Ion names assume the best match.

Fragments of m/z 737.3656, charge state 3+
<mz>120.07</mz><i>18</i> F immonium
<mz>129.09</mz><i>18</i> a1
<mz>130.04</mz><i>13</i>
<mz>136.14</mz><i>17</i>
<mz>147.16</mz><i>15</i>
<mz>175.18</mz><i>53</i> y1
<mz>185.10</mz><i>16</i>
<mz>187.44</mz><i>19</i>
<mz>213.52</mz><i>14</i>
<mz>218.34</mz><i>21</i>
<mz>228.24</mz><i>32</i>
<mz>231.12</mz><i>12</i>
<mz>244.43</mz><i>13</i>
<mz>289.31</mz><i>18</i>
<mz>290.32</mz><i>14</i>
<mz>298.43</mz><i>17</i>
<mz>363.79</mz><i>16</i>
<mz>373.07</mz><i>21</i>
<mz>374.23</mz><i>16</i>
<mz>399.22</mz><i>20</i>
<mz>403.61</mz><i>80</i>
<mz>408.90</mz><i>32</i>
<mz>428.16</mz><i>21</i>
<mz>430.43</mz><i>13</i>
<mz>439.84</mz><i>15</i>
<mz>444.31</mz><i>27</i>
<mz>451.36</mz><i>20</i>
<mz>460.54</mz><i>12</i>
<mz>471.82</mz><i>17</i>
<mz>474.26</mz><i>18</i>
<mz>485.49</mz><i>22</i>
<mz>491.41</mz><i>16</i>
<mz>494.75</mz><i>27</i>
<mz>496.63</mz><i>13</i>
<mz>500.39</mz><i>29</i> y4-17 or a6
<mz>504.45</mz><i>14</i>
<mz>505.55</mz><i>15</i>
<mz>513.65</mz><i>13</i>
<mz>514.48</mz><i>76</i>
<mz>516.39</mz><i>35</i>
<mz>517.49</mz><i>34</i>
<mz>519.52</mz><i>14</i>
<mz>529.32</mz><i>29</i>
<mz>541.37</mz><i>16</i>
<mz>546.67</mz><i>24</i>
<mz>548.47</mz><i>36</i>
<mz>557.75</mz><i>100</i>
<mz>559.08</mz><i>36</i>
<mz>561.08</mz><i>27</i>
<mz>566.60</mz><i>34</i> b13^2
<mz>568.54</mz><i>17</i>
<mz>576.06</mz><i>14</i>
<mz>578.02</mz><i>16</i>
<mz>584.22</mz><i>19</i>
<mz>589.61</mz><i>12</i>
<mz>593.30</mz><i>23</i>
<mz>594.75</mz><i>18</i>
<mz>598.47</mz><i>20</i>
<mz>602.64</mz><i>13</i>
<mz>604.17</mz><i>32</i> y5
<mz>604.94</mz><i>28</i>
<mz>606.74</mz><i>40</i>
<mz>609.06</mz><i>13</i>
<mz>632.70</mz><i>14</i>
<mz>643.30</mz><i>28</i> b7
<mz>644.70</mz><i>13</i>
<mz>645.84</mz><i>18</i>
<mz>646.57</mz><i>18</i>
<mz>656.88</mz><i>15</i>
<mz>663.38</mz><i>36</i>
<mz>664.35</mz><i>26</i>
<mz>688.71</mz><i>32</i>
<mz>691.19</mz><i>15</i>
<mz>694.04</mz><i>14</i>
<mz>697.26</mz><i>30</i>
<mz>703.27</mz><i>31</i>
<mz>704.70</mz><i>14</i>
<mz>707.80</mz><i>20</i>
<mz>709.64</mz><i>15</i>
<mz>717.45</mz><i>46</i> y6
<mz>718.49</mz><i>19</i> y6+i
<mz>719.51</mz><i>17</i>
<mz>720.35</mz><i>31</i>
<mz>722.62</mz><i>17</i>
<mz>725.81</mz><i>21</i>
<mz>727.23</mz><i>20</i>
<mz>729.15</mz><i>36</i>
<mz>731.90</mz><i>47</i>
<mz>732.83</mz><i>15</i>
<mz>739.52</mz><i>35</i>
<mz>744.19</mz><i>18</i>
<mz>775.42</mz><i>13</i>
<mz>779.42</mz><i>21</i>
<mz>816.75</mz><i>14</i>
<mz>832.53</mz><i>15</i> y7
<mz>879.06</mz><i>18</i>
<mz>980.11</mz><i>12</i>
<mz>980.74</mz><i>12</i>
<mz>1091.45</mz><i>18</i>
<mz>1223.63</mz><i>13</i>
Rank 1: RGTGGVDTAATGSVFDISNLDR selected as M+1 (doubtful) / R(+0.98)GTGGVDTAATGSVFDISNLDR (doubtful)
Measured neutral mass: 2209.075 Da (M+1 peak)

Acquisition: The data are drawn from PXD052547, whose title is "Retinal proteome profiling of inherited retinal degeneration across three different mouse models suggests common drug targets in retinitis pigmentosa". Sample origin: Mus musculus. Experimental condition: material: retina; genotype: RhoP23H/WT heterozygous; health: retinitis pigmentosa model (autosomal dominant). Proteolysis: trypsin. MS instrument: Orbitrap Fusion Lumos | fragmentation: HCD. Fragments were measured at unit resolution, so match them within 0.5 m/z.